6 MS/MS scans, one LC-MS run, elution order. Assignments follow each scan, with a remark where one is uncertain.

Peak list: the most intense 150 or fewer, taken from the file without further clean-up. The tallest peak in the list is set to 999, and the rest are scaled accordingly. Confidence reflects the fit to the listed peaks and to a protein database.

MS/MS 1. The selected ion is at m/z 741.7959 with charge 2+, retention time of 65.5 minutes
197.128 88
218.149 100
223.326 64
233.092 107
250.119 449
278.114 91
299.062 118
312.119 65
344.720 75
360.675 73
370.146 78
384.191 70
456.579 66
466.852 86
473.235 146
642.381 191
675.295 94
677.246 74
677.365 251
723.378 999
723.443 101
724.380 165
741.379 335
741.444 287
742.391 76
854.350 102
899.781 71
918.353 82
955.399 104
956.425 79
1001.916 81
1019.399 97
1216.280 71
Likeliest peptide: unidentified

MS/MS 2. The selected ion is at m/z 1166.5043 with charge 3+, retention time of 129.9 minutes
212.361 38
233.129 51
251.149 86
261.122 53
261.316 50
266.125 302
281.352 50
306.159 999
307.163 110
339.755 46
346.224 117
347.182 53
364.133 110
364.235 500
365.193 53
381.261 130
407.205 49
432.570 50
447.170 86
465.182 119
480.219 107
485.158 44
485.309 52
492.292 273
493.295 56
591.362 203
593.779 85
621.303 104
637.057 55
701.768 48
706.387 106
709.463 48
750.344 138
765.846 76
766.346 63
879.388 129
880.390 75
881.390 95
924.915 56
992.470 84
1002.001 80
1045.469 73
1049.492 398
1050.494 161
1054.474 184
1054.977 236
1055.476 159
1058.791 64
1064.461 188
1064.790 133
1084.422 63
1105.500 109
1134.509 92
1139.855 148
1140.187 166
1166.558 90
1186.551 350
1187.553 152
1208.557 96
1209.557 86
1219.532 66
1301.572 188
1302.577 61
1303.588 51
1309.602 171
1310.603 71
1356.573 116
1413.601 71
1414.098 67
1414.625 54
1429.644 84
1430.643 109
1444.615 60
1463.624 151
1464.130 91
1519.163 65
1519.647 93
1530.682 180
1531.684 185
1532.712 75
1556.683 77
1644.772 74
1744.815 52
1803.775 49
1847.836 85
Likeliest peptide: no confident match

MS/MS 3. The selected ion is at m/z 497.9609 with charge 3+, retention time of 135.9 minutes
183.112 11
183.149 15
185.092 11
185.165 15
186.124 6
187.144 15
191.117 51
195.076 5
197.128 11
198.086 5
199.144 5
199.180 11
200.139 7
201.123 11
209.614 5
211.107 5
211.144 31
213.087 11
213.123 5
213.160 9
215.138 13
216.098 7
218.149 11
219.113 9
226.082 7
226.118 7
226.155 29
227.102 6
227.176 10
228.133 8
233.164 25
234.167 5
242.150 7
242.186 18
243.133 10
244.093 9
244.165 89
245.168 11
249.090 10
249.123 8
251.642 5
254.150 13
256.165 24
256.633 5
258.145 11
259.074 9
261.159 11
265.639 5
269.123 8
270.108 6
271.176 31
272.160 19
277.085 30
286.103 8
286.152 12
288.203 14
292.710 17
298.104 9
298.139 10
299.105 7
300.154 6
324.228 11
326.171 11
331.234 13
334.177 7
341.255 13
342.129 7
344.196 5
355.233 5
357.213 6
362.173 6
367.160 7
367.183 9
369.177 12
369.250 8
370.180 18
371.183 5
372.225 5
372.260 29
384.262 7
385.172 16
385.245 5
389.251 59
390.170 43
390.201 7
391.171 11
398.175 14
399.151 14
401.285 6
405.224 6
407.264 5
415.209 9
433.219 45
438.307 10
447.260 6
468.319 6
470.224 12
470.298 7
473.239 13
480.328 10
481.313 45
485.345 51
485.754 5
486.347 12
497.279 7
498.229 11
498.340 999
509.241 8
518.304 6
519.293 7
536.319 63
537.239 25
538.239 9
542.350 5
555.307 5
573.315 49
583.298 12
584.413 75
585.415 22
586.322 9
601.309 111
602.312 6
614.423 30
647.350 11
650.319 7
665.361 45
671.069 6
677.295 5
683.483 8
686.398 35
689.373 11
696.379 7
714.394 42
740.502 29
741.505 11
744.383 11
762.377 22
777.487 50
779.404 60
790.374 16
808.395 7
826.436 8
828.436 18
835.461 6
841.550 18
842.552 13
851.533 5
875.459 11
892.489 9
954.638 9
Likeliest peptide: none found
Seems to contain ions of: M[Oxidation]ELFLTGVVLKPK/3 at m/z 497.63, with y2 244.165, b2 277.085, y3 372.260, b3 390.170, y4 485.345, b4 537.239, y5 584.413, b5 650.319, y6 683.483, y7 740.502, b7 808.395, y8 841.550, y9 954.638

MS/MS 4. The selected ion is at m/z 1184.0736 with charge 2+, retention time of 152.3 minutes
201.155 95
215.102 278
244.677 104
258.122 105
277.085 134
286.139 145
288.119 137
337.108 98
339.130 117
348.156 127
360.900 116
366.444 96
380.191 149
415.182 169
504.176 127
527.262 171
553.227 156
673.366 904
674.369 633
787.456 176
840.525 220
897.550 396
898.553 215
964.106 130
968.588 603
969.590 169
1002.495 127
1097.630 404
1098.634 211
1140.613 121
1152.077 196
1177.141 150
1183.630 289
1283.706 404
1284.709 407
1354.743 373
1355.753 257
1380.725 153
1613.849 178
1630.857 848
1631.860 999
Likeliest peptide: unidentified

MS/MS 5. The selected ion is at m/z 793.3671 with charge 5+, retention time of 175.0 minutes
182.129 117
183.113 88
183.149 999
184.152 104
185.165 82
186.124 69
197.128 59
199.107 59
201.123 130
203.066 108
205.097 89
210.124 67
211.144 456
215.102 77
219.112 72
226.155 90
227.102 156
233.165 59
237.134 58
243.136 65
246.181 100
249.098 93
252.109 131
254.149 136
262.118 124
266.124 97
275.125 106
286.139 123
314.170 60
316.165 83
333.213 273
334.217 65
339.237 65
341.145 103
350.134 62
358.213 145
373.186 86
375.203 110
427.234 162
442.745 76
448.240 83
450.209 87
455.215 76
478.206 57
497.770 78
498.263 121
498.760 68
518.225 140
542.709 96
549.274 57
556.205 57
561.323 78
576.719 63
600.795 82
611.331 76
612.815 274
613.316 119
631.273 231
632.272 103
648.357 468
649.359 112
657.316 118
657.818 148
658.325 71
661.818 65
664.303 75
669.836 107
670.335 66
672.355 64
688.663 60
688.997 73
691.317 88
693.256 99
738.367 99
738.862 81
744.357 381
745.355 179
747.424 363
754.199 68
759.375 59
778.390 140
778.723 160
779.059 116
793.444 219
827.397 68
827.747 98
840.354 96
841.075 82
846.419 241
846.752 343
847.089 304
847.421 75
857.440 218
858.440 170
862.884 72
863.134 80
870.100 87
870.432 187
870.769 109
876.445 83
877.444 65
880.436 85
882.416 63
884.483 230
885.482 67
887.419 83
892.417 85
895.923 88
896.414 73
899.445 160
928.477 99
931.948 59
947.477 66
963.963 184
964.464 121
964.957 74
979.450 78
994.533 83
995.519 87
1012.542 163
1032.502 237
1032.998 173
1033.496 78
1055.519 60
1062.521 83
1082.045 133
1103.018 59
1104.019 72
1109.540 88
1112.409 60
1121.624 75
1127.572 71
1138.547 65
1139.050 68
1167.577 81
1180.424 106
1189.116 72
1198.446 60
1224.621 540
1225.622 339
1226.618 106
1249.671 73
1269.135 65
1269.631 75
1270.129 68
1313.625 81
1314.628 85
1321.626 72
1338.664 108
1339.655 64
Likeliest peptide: unidentified

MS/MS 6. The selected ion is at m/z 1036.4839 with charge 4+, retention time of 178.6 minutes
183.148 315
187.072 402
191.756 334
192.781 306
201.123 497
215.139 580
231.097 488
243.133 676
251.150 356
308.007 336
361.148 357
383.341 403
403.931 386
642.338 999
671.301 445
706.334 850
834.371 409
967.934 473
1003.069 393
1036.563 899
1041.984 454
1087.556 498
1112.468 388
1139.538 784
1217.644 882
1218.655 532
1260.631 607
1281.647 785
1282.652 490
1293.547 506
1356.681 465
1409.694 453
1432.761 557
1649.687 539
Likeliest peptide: LSHFYGEGFGESLIEVTEENDYMTIGGYLGKPGMM[Oxidation]VR
Confidence in the match: very low, 30%
Also possible: LSHFYGEGFGESLIEVTEENDYMTIGGYLGKPGM[Oxidation]MVR (very low, 25%)
Positional isomers that this scan does not fully resolve.
Fragment matches (top candidate):
201.123	b2
243.133	b4^2+
642.338	y6-CH4SO
706.334	y6
834.371	b7
1217.644	y12-CH4SO
1218.655	y12-CH4SO M+1
1281.647	y12
1282.652	y12 M+1
1293.547	b12-H2O

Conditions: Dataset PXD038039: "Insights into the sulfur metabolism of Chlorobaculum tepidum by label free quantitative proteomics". Sample organism: Chlorobaculum tepidum TLS. Recorded for this sample: material: whole cell lysate; time: 20 hours post incubation. The enzyme used for digestion was trypsin. For these spectra the fragmentation method was HCD.